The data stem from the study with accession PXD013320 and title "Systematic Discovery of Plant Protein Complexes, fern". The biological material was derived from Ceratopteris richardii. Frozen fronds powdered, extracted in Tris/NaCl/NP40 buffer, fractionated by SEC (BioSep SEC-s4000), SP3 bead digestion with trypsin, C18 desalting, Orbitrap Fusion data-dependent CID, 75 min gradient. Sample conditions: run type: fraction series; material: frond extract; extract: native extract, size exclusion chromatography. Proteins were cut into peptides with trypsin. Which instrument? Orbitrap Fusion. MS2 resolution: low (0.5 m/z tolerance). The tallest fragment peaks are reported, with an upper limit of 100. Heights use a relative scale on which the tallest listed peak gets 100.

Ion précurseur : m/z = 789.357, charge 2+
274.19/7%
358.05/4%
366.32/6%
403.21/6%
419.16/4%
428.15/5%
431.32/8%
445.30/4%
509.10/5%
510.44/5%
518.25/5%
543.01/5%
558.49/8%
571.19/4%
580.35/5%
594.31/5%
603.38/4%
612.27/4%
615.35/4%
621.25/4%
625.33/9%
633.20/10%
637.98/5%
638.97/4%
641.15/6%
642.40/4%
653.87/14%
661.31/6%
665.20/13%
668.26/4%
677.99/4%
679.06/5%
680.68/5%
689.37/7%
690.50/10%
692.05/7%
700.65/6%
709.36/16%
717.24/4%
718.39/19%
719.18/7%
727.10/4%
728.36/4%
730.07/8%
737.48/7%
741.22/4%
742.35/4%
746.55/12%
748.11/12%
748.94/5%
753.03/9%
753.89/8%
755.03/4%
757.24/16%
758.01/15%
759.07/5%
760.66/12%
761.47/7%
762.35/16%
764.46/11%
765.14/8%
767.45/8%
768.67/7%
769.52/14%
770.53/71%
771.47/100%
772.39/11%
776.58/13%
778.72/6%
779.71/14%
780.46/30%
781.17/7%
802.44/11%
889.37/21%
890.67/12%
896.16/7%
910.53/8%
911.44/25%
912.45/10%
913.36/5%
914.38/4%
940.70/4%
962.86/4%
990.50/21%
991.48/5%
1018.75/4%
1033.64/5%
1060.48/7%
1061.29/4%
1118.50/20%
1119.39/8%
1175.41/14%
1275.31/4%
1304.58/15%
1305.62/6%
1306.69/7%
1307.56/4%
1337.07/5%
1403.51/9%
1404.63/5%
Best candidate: AAEGMQTSHFDEVR, very strong
PTMs: none; Chemical formula: C65H100N20O24S; Monoisotopic mass: 1576.6940 Da; Backbone bonds with an ion: 12 of 13; Protein match: Phenylalanine ammonia-lyase (KP509_35G045000, A0A8T2QGH7); Location: 47-60; Organism: Ceratopteris richardii; Residues whose order the peaks leave open: none
Ion assignments: parent-H2O 2+ = 780.46; y8 = 990.50; y7 = 889.37; y9 = 1118.50; y12 2+ = 718.39; b12 = 1304.58; b11 = 1175.41; y11 2+ = 653.87; y5 = 665.20; y6 = 802.44; y10 2+ = 625.33; b13 = 1403.51; y9 13C = 1119.39; y2 = 274.19; b7 = 689.37; b10 = 1060.48; y11 = 1306.69; y3 = 403.21; b12 13C = 1305.62; y8 13C = 991.48; b13 13C = 1404.63; y4 = 518.25; b6-NH3 = 571.19; b10 13C = 1061.29; y11 13C = 1307.56